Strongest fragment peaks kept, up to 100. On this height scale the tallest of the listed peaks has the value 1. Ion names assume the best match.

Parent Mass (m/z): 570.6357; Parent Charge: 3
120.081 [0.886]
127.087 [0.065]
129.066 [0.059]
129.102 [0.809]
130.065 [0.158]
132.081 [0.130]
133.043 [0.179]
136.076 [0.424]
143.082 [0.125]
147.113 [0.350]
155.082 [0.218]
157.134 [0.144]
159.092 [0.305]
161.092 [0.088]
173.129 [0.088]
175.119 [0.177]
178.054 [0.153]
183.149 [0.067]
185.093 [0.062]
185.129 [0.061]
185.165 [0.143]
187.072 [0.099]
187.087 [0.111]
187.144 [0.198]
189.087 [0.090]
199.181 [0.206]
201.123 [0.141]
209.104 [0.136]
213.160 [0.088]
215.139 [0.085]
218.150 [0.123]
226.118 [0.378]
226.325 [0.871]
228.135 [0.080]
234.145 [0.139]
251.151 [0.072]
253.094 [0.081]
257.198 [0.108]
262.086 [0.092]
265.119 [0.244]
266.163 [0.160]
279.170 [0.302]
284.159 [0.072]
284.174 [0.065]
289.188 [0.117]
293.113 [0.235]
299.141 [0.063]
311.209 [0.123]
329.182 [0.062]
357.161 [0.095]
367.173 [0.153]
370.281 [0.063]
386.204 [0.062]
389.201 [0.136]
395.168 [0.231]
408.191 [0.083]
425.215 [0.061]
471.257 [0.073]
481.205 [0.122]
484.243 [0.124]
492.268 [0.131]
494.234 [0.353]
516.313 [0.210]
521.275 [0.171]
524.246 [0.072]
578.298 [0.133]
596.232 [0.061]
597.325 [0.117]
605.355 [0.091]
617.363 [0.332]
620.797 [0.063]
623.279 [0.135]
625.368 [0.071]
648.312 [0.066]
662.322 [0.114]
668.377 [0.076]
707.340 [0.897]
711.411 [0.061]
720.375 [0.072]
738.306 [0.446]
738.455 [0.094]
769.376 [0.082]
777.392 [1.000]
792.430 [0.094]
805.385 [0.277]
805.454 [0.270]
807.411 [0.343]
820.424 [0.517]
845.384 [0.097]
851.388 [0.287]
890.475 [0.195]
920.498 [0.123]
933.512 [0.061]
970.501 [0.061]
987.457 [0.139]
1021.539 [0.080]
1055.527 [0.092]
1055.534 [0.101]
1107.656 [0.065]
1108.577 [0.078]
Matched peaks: {"147.113": "y1", "218.150": "y2", "289.188": "y3", "516.313": "y5", "617.363": "y6", "777.392": "y7", "389.201": "y7 2+", "890.475": "y8", "257.198": "b2", "129.102": "b2 2+", "408.191": "b3", "521.275": "b4", "578.298": "b5", "707.340": "b6", "820.424": "b7", "933.512": "b8", "201.123": "y2-NH3", "386.204": "y4-NH3", "792.430": "a7", "329.182": "internal TLN", "133.043": "imm C(cam)"}
ID: KKC(triox)LGELIC(cam)TLNAAK 0.85
Elemental formula: C71H128N20O24S2
Calculated mass: 1708.8852 Da
Explained intensity: 32%
Measured neutral mass: 1708.885 Da
Stretches of unproven order: L11-N12

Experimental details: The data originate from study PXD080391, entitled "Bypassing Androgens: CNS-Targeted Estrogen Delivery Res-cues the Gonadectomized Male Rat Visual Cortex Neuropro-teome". Derived from Rattus norvegicus. Conditions of this sample: strain: Brown Norway; material: visual cortex. The peptides come from proteins digested with trypsin. MS used: Orbitrap Exploris 480.